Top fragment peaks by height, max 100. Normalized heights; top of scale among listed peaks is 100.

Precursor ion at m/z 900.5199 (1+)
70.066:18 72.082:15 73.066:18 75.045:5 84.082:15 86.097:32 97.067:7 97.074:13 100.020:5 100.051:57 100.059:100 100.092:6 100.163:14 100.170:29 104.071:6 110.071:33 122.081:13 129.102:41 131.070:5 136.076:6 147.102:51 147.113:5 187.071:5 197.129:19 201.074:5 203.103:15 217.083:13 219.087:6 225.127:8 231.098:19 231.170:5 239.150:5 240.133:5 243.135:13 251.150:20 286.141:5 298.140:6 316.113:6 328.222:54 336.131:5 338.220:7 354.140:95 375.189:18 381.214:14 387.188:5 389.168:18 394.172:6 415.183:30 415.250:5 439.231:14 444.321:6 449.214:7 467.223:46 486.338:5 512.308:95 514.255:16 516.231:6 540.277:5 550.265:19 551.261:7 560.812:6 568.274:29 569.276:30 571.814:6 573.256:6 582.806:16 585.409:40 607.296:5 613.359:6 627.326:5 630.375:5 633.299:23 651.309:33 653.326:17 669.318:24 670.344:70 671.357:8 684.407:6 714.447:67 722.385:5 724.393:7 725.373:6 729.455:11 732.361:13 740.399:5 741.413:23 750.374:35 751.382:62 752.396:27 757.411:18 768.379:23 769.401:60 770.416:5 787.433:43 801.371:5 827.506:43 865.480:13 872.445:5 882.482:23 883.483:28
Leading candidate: GEEVVRVL, probability 0.99
Formula: C39H69N11O13
Theoretical neutral mass: 899.5076 Da
Precursor mass error: +5.5 ppm
Intensity explained: 18%
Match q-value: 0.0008
Organism: Homo sapiens
Peak labels: {"y2": 231.17, "y4": 486.34, "y5": 585.41, "y6": 714.45, "b2": 187.07, "b3": 316.11, "b4": 415.18, "b5": 514.26, "b6": 670.34, "b6-NH3": 653.33, "b7-NH3": 752.40, "a4": 387.19, "precursor-NH3": 883.48, "imm. V": 72.08, "imm. L/I": 86.10}

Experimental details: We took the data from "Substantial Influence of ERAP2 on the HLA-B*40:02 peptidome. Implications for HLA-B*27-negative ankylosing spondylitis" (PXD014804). Sampled organism(s): Homo sapiens. Sample conditions: strain: HMy2.C1R transfected with HLA-B*40:02; material: B lymphoblastoid cells; extract: HLA class I-bound peptides (W6/32 immunoaffinity, acid elution). The peptides went into the measurement without being digested by a protease. Acquisition: HCD on Q Exactive.